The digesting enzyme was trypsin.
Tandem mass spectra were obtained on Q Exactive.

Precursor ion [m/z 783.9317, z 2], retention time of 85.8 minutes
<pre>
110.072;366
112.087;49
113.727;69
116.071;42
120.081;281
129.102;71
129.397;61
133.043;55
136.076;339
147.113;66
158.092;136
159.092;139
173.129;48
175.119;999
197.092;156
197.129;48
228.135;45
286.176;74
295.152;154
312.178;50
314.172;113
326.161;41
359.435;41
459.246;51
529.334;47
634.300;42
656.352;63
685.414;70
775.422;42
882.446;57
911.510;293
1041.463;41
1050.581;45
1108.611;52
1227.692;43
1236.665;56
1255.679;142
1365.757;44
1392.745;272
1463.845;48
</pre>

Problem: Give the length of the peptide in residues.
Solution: A total of 12 residues.

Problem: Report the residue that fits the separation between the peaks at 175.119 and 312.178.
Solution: A difference of 137.059 is observed; it matches histidine (H), residue mass 137.059.

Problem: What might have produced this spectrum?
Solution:
  [Acetyl]-TAVWRPELLFHR (firm)

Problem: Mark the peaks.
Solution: y1 at 175.119, y2 at 312.178, y3 at 459.246, y5 at 685.414, y7 at 911.510, b3 at 314.172, b5 at 656.352, b7 at 882.446, b9 at 1108.611, b10 at 1255.679, b11 at 1392.745, y1-NH3 at 158.092, y2-NH3 at 295.152, y8-NH3 at 1050.581, y9-NH3 at 1236.665, b2-H2O at 197.092, a1 at 116.071, a3 at 286.176, a10 at 1227.692, prec-NH3 2+ at 775.422, imm H at 110.072, imm R-NH3 at 112.087, imm F at 120.081, imm W at 159.092